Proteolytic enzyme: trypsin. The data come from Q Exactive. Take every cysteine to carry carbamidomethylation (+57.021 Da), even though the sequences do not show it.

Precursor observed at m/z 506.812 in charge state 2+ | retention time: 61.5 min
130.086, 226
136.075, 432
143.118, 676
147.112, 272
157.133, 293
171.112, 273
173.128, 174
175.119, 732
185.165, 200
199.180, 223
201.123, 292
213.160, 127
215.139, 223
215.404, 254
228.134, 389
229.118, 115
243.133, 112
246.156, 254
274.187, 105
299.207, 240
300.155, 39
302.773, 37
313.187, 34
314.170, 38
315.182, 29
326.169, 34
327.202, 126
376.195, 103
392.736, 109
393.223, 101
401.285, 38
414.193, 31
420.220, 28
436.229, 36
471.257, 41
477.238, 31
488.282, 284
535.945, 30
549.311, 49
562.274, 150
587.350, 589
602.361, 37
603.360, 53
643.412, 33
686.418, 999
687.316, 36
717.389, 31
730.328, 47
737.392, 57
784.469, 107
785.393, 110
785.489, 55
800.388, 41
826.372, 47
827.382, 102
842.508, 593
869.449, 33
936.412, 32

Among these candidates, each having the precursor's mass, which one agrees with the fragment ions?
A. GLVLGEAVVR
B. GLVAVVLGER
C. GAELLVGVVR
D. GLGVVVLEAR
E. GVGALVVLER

GLGVVVLEAR, option D. Matches among the b and y ions: 4 for A, 3 for B, 2 for C, 10 for D and 1 for E.

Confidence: confident, 99%
Fragment matches: y1 175.119, y2 246.156, y4 488.282, y5 587.350, y6 686.418, y7 785.489, y8 842.508, b2 171.112, b3 228.134, b4 327.202, y4-NH3 471.257, a2 143.118, a4 299.207, internal VL-CO 185.165, internal VL 213.160, internal LE-CO 215.139, internal LE 243.133, internal LEA 314.170